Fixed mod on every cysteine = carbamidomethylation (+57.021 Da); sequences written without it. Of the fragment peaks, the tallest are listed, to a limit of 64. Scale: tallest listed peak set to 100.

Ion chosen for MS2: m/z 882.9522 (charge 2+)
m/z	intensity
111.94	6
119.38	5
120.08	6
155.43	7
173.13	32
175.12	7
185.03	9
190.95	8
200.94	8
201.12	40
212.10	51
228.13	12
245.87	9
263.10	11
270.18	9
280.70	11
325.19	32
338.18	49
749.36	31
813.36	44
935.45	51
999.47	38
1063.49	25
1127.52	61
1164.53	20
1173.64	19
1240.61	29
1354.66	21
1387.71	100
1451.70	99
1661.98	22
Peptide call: TVLPNIQSVGVM[+15.9949]GDYR [confident]
PTMs: oxidation on M12 | Share of listed intensity explained: 74% | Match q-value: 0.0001 | Protein's organism: Staphylococcus aureus | Specificity: one end was not made by the enzyme | Order taken from the database: T1-V2, S8-V9, G10-D14
Explained peaks: a(2) 173.13; y(1) 175.12; b(2) 201.12; PN internal 212.10; NI internal 228.13; LPN internal 325.19; y(2) 338.18; y(7)-CH4SO 749.36; y(7) 813.36; y(9) 999.47; y(10) 1127.52; y(11) 1240.61; y(12) 1354.66; y(13)-CH4SO 1387.71; y(13) 1451.70

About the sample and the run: Species of origin: Staphylococcus aureus. The enzyme used for digestion was trypsin. MS instrument: Orbitrap Fusion Lumos.